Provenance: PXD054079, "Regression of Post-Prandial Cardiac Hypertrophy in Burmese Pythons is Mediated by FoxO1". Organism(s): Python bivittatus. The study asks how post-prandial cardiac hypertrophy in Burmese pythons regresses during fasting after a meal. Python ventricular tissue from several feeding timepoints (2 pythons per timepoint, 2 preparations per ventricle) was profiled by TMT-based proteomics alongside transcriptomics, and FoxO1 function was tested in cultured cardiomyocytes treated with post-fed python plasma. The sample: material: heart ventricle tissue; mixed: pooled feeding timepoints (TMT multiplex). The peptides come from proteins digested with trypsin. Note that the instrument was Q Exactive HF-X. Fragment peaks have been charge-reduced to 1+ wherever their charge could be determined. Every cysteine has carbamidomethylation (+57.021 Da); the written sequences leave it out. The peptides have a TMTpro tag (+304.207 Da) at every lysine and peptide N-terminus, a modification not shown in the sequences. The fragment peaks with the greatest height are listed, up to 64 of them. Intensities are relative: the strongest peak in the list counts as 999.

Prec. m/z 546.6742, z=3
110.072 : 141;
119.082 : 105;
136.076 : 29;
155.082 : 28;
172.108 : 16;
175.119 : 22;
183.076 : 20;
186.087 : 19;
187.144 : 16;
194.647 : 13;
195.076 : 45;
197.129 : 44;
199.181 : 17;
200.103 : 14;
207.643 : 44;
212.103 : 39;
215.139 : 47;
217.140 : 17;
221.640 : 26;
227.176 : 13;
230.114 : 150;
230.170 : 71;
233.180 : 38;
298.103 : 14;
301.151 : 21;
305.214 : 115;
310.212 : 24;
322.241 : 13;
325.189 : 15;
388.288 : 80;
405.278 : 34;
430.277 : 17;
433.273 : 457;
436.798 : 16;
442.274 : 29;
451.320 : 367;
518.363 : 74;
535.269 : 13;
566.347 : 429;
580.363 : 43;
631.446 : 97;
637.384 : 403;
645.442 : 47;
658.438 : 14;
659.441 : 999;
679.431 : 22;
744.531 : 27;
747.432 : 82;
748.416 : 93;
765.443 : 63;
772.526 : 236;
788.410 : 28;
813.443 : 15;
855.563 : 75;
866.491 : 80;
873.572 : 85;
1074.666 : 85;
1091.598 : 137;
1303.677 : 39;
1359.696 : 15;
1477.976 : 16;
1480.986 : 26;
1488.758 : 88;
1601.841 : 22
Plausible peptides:
1. QLLITQADK (confidence 99%)
Modifications: only the fixed ones
Elemental formula: C61[13C]14H130N14[15N]4O21
Calculated monoisotopic mass: 1637.0009 Da
Error: -0.1 ppm
Explained intensity: 74%
Bond coverage: 7 of 8
Residues whose order the peaks leave open: none
Fragment matches: 172.108 is internal QA-CO, 187.144 is internal IT-CO, 197.129 is internal IT-H2O, 199.181 is internal LL-CO, 200.103 is internal QA, 212.103 is internal TQ-H2O, 215.139 is internal IT, 227.176 is internal LL, 230.114 is internal TQ, 301.151 is internal TQA, 305.214 is intact tag, 405.278 is a_1, 433.273 is b_1, 451.320 is y_1, 518.363 is a_2, 566.347 is y_2, 631.446 is a_3, 637.384 is y_3, 659.441 is b_3, 744.531 is a_4, 747.432 is y_4-H2O, 748.416 is y_4-NH3, 765.443 is y_4, 772.526 is b_4, 855.563 is b_5-H2O, 866.491 is y_5, 873.572 is b_5